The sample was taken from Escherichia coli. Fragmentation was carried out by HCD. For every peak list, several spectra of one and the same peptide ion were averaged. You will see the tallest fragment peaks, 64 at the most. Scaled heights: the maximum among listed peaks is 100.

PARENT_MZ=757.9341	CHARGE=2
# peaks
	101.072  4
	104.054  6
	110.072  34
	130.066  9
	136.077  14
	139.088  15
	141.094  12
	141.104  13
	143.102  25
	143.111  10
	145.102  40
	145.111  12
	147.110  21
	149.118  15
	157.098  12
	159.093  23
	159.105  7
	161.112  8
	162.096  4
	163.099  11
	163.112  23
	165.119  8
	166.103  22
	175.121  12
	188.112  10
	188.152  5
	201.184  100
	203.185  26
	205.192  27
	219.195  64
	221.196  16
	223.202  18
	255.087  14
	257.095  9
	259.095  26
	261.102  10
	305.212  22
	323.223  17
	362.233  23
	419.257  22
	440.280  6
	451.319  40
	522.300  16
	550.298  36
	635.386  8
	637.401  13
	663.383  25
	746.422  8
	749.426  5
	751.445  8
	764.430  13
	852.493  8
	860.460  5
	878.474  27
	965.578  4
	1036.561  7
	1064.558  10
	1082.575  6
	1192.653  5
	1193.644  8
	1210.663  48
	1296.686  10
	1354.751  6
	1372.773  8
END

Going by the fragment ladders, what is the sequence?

Converting the precursor at m/z 757.9341 (2+) to neutral mass gives 1513.854 Da.

We read the y series from the C-terminus, starting from water plus a proton (19.018):
y1 451.319: +432.301 = K(+304.21)
y2 637.401: +186.082 = W
y3 751.445: +114.044 = N
y4 852.493: +101.048 = T
y5 965.578: +113.085 = L/I
Remaining mass between the last y ion and MH+: 549.28 = a mass that would fit M + N, after taking off the terminal +304.21

The b series goes from the N-terminus, and its starting value is a proton (1.007):
b1 362.233: +361.226 = G with the terminal +304.21
b2 419.257: +57.024 = G
b3 550.298: +131.041 = M
b4 663.383: +113.085 = L/I
b5 764.430: +101.047 = T
b6 878.474: +114.044 = N
b7 1064.558: +186.084 = W
From the final b ion to the full peptide (MH+, water subtracted): 432.29 = K(+304.21)

Matched peptide: (itraq8)-GGMLTNWK(itraq8). Calculated mass: 1513.854 Da. The steps do not tell L from I, so the letters chosen there are not shown by the ladders.

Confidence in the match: 0.99
Peak annotations:
- y1, 451.319
- b3, 550.298
- b6, 878.474
- b4, 663.383
- b1, 362.233
- imm W, 159.093
- intact tag, 305.212
- b2, 419.257
- a3, 522.300
- y2, 637.401
- b5, 764.430
- b7, 1064.558
- y4, 852.493
- b5-H2O, 746.422
- y3, 751.445
- a4, 635.386
- a7, 1036.561
- imm M, 104.054
- b6-H2O, 860.460
- precursor-NH3++, 749.426
- y5, 965.578